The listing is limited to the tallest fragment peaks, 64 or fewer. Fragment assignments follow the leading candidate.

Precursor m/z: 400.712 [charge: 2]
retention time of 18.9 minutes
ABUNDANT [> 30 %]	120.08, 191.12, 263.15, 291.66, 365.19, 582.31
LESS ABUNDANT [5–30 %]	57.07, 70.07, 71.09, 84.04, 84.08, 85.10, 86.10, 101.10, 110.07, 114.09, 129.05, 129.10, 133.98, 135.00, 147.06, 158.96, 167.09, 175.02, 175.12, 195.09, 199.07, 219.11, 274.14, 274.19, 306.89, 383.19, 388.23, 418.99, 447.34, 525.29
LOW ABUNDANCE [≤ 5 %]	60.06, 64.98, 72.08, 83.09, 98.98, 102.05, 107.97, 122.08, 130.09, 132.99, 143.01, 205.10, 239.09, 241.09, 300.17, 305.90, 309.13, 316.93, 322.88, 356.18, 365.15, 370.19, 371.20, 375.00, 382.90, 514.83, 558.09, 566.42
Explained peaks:
mz,ion
175.12,y1 +R
274.19,y2 +V
388.23,y3 +N
525.29,y4 +H
263.15,y4^2
582.31,y5 +G
291.66,y5^2
365.19,y6^2 +F
219.11,b2 +AF
371.20,y3-NH3
191.12,a2
167.09,int. GH-CO
195.09,int. GH
205.10,int. FG
309.13,int. GHN
72.08,imm V
110.07,imm H
120.08,imm F
Peptide: AFGHNVR [98%]
Mods: none
Formula: C35H53N13O9
Monoisotopic mass: 799.4089 Da
Share of listed intensity explained: 61%
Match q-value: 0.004

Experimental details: Derived from Arabidopsis thaliana. The protease used was trypsin. Setup: Q Exactive, HCD.